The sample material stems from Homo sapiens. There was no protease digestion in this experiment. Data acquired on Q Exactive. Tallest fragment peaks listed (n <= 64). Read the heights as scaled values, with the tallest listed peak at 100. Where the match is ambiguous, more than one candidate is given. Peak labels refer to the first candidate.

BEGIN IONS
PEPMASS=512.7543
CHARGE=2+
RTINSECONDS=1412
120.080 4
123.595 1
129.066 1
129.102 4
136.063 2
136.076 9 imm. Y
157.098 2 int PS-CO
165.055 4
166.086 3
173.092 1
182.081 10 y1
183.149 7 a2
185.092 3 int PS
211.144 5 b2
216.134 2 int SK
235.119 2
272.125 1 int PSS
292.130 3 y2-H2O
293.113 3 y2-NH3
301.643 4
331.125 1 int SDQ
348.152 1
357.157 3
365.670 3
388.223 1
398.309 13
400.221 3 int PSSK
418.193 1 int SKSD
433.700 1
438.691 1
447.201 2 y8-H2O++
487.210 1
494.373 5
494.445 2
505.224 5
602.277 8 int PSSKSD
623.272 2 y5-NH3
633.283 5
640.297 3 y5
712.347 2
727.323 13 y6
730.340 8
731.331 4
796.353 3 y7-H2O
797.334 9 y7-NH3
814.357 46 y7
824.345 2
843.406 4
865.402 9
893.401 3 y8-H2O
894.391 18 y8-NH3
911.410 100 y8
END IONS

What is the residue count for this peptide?
The peptide is 9 residues long.

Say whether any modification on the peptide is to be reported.
No, there is none to report.

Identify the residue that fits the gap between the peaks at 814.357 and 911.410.
A difference of 97.053 is observed; it matches proline (P), residue mass 97.053.

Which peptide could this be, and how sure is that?
LPSSKSDQY
Posterior probability: 99%
Close rivals: none close